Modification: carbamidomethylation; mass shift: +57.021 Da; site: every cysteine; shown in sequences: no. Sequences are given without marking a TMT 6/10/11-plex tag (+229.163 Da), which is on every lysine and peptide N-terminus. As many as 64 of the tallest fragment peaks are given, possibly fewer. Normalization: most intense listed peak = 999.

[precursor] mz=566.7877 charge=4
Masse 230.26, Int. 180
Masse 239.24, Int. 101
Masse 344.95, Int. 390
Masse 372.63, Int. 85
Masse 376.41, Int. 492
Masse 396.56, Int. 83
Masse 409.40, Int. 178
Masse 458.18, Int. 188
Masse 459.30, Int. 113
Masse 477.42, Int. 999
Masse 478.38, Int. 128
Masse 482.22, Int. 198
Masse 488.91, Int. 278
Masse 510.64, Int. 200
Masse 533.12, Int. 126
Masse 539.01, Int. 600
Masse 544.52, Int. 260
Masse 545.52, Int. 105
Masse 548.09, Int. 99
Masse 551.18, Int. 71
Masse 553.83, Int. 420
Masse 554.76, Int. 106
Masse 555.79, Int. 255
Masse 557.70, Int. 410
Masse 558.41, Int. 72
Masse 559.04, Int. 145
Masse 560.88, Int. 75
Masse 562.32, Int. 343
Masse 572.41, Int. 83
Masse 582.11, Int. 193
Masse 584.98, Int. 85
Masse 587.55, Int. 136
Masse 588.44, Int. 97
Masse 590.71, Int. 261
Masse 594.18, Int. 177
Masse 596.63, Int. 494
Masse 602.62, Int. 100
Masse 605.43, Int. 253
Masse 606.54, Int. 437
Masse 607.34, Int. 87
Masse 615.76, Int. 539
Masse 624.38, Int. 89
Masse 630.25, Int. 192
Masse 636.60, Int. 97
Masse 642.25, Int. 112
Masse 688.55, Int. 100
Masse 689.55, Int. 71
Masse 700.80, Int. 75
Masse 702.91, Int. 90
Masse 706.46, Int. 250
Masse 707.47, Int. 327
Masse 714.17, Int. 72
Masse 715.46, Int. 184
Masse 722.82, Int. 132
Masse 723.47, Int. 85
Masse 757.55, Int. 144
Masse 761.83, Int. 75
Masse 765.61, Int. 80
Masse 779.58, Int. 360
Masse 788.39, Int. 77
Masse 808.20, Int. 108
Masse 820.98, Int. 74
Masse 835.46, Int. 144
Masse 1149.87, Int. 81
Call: EVFTEQADLSGITETK and a calcium ion in place of two protons (+37.947 Da), position not fixed by the fragments - 0.90
From protein: Serine protease inhibitor A3K (Serpina3k, P07759)
Species: Mus musculus
Measured neutral mass: 2263.122 Da
Peak labels: 239.24 -> y2 2+, 376.41 -> y1, 477.42 -> y2, 478.38 -> y2 isotope, 562.32 -> parent-H2O 4+, 605.43 -> b3, 606.54 -> y3, 615.76 -> y9 2+, 688.55 -> b4-H2O, 706.46 -> b4, 707.47 -> y4, 714.17 -> b11-H2O 2+, 715.46 -> y11 2+, 722.82 -> b11 2+, 779.58 -> b12 2+, 820.98 -> b13-H2O 2+, 835.46 -> b5

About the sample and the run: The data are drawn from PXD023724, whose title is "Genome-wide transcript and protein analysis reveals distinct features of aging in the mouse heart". The analysed material came from Mus musculus. Cross-sectional aging study of hearts from genetically diverse Diversity Outbred mice at 6, 12 and 18 months of age, combining transcriptome and TMT proteome data to find age-related changes and genetic loci modulating them. Ten mice of mixed age and sex were labelled per TMT 10-plex batch, and each batch was fractionated. The digestion used trypsin. Acquired on Orbitrap Fusion with CID. Fragments were measured at unit resolution, so match them within 0.5 m/z.